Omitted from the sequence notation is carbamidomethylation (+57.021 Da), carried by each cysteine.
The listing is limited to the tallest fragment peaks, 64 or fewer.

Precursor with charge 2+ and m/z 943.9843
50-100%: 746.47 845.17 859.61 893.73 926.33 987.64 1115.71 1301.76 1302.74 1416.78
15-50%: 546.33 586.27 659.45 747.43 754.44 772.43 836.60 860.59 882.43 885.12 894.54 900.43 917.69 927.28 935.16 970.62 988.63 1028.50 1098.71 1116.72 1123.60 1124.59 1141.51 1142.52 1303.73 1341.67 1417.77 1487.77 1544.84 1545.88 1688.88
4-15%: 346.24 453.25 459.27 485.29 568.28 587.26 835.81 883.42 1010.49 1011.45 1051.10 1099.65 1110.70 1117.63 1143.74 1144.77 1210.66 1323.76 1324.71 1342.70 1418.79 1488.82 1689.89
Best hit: TPGSGADWQQLSLSLAGAK [99%]
Mods: none; Molecular formula: C82H131N23O28; Mass error: +0.3 ppm; Backbone bonds with an ion: 14 of 18; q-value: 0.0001; Organism: Chlamydomonas reinhardtii; Residues whose order the peaks leave open: G3-S4, A16-K19
Peak identities: 346.24 is y4, 453.25 is b6-H2O, 459.27 is y5, 546.33 is y6, 568.28 is b7-H2O, 586.27 is b7, 587.26 is b7 iso1, 659.45 is y7, 746.47 is y8, 747.43 is y8 iso1, 754.44 is b8-H2O, 772.43 is b8, 845.17 is y17++, 859.61 is y9, 860.59 is y9 iso1, 882.43 is b9-H2O, 893.73 is y18++, 900.43 is b9, 935.16 is precursor-H2O++, 970.62 is y10-NH3, 987.64 is y10, 988.63 is y10 iso1, 1010.49 is b10-H2O, 1028.50 is b10, 1115.71 is y11, 1116.72 is y11 iso1, 1123.60 is b11-H2O, 1141.51 is b11, 1142.52 is b11 iso1, 1210.66 is b12-H2O, 1301.76 is y12, 1302.74 is y12 iso1, 1323.76 is b13-H2O, 1324.71 is b13-H2O iso1, 1341.67 is b13, 1342.70 is b13 iso1, 1416.78 is y13, 1417.77 is y13 iso1, 1487.77 is y14, 1488.82 is y14 iso1, 1544.84 is y15, 1545.88 is y15 iso1, 1688.88 is y17, 1689.89 is y17 iso1

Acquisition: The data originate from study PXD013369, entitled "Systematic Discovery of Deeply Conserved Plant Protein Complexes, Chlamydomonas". Sample organism: Chlamydomonas reinhardtii. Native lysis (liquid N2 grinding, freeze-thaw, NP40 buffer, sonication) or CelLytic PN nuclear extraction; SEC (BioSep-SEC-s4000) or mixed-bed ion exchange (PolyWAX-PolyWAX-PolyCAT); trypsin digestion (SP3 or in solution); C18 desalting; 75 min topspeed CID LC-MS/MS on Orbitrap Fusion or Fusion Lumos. Proteins were subjected to digestion with trypsin. Precursors were fragmented using CID. Fragment tolerance: 0.5 m/z.